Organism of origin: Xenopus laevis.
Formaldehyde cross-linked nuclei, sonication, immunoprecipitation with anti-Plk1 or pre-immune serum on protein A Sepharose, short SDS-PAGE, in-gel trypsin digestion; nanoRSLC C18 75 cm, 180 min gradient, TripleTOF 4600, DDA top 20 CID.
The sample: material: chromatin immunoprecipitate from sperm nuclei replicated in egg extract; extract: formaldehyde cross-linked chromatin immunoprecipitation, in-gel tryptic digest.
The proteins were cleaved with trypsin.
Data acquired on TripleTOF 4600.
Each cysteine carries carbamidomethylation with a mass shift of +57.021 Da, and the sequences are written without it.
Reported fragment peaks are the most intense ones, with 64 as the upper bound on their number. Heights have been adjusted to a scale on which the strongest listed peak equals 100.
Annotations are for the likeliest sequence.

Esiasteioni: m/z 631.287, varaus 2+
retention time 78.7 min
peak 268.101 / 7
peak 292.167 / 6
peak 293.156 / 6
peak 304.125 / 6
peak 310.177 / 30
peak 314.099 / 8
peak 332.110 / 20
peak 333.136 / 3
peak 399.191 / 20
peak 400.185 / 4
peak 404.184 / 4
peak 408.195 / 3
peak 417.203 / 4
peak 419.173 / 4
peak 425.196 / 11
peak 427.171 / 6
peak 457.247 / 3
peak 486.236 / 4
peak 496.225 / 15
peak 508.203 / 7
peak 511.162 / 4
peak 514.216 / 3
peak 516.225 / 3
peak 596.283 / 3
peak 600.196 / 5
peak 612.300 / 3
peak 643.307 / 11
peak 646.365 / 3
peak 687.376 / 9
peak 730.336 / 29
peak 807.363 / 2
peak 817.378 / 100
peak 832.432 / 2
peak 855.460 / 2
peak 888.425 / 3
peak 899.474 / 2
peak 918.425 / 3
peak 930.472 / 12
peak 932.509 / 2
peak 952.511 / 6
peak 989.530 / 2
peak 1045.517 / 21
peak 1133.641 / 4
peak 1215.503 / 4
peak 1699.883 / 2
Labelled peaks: 292.167 [y2-H2O], 310.177 [y2], 314.099 [b3-H2O], 332.110 [b3], 400.185 [y7-H2O^2], 425.196 [y3], 514.216 [b5-H2O], 643.307 [y5], 730.336 [y6], 817.378 [y7], 930.472 [y8]
Potential peptides:
* ESDISSFADYK, 99%
Calculated monoisotopic mass: 1260.5510 Da | Backbone bonds with an ion: 6 of 10 | Residues the ladder does not order: E1-D3, F7-A8, Y10-K11